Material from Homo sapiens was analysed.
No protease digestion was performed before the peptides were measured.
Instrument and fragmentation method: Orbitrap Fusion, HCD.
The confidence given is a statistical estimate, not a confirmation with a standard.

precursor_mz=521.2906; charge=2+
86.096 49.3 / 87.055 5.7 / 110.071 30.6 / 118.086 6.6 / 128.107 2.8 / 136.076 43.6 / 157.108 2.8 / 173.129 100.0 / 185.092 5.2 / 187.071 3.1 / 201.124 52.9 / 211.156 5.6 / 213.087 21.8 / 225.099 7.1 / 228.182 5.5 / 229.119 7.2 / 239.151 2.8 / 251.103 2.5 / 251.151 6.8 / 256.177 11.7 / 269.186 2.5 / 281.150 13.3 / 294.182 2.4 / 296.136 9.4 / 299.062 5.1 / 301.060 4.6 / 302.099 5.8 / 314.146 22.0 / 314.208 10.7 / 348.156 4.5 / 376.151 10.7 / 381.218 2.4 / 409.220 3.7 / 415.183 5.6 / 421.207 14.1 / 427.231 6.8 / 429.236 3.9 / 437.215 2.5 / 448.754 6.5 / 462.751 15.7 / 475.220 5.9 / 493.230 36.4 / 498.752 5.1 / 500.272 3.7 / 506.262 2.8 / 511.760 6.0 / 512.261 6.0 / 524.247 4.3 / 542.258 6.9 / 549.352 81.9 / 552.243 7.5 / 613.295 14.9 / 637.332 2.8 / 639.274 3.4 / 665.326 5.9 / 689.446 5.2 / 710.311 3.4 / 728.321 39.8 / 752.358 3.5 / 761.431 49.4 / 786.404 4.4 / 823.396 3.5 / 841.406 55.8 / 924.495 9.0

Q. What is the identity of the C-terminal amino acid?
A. Residue: valine (V).

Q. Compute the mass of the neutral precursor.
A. 1040.567 Da, calculated as (m/z − 1.00728) × 2.

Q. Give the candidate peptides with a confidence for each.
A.
#1 RVPPVPDYV	99%

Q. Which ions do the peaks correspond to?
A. y1 at 118.086, imm Y at 136.076, a2 at 228.182, b2-NH3 at 239.151, b2 at 256.177, y2 at 281.150, int(VPP) at 294.182, int(PDY) at 376.151, b7++ at 381.218, b8++ at 462.751, y4-H2O at 475.220, y4 at 493.230, int(PPVPD) at 506.262, b5 at 549.352, b7 at 761.431, y7 at 786.404, b8 at 924.495
Likely interfering peptide: SLLDADIHSA [z=2] - b2 at 201.124, y3 at 314.146, b3 at 314.208, y4 at 427.231, b4 at 429.236, b5 at 500.272, y5 at 542.258, y6 at 613.295, y7 at 728.321, y8 at 841.406